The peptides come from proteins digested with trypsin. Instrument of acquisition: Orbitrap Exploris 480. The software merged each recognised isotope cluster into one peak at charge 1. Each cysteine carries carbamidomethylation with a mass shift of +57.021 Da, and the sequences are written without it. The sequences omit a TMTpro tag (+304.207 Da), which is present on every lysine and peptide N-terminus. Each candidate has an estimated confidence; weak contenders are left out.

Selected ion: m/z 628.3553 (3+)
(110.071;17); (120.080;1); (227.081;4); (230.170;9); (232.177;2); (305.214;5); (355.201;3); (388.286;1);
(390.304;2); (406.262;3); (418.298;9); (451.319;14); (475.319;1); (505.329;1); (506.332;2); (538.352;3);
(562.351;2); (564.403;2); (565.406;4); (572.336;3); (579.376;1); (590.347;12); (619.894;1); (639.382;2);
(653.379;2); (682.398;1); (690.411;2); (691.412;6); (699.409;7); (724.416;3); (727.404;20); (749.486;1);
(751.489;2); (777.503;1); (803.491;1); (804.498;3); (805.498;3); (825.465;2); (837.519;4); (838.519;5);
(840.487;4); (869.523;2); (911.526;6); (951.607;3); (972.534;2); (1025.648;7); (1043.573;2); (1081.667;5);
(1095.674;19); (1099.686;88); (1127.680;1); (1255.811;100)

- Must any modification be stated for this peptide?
  No modification to report.

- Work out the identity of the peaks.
  451.319: y1; 538.352: y2; 653.379: y3; 724.416: y4; 825.465: y5; 972.534: y6; 1043.573: y7; 406.262: b1; 590.347: b3; 727.404: b4; 840.487: b5; 911.526: b6; 572.336: b3-18; 355.201: b4-18^2; 475.319: a2; 562.351: a3; 699.409: a4; 110.071: Imm-H; 120.080: Imm-F; 305.214: cleaved tag

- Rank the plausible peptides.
  TPSHIAFTADSK
Probability: 99%

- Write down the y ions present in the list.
  y1, y2, y3, y4, y5, y6 and y7.

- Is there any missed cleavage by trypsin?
  Missed sites: 0.

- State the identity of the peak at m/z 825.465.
  The identity of the m/z 825.465 peak is y5: the last 5 residues (TADSK), charge 1+.

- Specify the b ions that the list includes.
  b1, b3, b4, b5 and b6.